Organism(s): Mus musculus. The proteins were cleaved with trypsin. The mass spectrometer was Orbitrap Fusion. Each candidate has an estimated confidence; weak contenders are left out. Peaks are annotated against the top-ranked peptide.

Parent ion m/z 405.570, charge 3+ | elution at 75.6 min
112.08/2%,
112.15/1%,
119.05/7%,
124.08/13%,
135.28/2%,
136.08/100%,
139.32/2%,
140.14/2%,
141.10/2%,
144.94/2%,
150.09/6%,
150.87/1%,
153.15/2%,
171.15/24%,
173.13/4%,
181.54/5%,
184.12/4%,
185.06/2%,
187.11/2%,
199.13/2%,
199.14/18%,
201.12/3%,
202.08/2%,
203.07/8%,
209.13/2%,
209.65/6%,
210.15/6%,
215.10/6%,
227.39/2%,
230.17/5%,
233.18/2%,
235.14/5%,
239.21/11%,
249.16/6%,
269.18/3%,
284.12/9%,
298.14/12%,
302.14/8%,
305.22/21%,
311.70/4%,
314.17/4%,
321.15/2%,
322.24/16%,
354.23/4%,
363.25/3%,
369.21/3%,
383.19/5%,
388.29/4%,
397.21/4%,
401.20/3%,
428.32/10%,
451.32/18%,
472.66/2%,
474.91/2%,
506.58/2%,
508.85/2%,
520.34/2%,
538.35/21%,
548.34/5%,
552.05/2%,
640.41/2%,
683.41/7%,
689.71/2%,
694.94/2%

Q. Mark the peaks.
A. {"y1 +K(tmtpro)": 451.32, "y2 +S": 538.35, "b2 +VV": 199.14, "b3 +D": 314.17, "b4 +S": 401.20, "y2-H2O": 520.34, "y3-H2O": 683.41, "b4-H2O": 383.19, "a2": 171.15, "internal SL-CO": 173.13, "internal DS-H2O": 185.06, "internal VD-CO": 187.11, "internal SL": 201.12, "internal DS": 203.07, "internal VD": 215.10, "internal VDS-H2O": 284.12, "internal VDS": 302.14, "imm(Y)": 136.08, "tag ion": 305.22}

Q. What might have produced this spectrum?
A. {"VVDSLYSK(tmtpro)": "near certain"}

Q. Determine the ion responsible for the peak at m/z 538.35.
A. What appears at m/z 538.35 is y2, namely the last 2 residues (SK), charge 1+.